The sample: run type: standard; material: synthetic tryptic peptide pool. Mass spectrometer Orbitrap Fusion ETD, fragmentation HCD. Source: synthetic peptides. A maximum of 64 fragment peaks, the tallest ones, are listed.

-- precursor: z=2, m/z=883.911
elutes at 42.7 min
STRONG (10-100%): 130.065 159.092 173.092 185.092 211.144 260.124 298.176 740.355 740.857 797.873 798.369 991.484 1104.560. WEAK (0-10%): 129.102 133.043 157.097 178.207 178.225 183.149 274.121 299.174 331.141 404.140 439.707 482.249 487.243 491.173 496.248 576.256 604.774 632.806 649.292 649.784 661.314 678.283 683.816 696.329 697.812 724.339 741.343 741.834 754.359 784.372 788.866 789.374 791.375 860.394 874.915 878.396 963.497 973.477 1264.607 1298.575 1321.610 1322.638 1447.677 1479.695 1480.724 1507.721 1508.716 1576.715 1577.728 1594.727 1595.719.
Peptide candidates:
#1 LPSPDSGHSLLC[+57.0215]GWSPG, 0.99
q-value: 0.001
Ions assigned: {"133.043": "immonium C(cam)", "157.097": "internal PS-CO", "159.092": "immonium W", "173.092": "y2", "183.149": "a2", "185.092": "internal PS", "211.144": "b2", "260.124": "y3", "274.121": "internal LC[+57.0215]", "298.176": "b3", "299.174": "b3 13C", "331.141": "internal LC[+57.0215]G", "404.140": "internal C[+57.0215]GW", "439.707": "b9²⁺", "487.243": "b10-H2O²⁺", "491.173": "internal C[+57.0215]GWS", "496.248": "b10²⁺", "632.806": "b12²⁺", "661.314": "b13²⁺", "754.359": "b14²⁺", "788.866": "b15-H2O²⁺", "789.374": "b15-H2O²⁺ 13C", "791.375": "b8", "797.873": "b15²⁺", "798.369": "b15²⁺ 13C", "860.394": "b9-H2O", "874.915": "precursor-H2O²⁺", "878.396": "b9", "963.497": "a10", "973.477": "b10-H2O", "991.484": "b10", "1104.560": "b11", "1264.607": "b12", "1321.610": "b13", "1479.695": "a14", "1507.721": "b14", "1508.716": "b14 13C", "1576.715": "b15-H2O", "1594.727": "b15", "1595.719": "b15 13C"}